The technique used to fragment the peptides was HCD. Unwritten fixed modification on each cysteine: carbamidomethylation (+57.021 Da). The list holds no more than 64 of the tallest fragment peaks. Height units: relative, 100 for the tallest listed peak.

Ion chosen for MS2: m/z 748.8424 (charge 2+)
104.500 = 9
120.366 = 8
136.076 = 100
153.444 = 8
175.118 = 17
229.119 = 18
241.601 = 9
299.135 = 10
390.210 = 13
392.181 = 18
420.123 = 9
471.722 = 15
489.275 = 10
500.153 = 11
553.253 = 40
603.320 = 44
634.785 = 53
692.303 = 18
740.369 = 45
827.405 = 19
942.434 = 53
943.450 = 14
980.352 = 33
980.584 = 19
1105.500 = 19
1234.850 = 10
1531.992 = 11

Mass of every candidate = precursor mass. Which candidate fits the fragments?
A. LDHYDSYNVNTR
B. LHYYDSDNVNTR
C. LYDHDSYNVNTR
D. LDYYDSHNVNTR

LDYYDSHNVNTR (D). b and y ions with a match: 7 for A, 5 for B, 8 for C and 14 for D.

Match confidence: 99%
Peak labels: 136.076 is imm Y, 175.118 is y(1), 229.119 is b(2), 390.210 is y(3), 392.181 is b(3), 471.722 is y(8)(2+), 489.275 is y(4), 553.253 is y(9)(2+), 603.320 is y(5), 634.785 is y(10)(2+), 692.303 is y(11)(2+), 740.369 is y(6), 827.405 is y(7), 942.434 is y(8), 1105.500 is y(9)